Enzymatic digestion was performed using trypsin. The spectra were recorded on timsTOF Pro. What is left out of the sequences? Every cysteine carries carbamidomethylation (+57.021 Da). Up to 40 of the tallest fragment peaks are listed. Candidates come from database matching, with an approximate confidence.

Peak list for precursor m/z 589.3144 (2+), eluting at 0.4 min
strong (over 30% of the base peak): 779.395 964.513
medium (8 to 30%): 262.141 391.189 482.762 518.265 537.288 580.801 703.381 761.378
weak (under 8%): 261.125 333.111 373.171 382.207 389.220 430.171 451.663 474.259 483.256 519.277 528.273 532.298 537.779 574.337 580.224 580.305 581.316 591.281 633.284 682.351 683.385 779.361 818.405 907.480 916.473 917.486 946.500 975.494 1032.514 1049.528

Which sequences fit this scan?
NVGKPYKEDK (confidence 99%)

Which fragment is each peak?
y6+ at 779.395, y8+ at 964.513, precursor-NH3++ at 580.801, y6-H2O+ at 761.378, y8++ at 482.762, y2+ at 262.141, internal PYKE at 518.265, y3+ at 391.189, y8-H2O+ at 946.500, y3-H2O+ at 373.171, y5+ at 682.351, y4+ at 519.277, internal KPY at 389.220, b8+ at 916.473, internal PY at 261.125, precursor-H2O++ at 580.305, b4-NH3+ at 382.207, y7+ at 907.480, y9++ at 532.298

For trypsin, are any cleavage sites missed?
1 (after K7).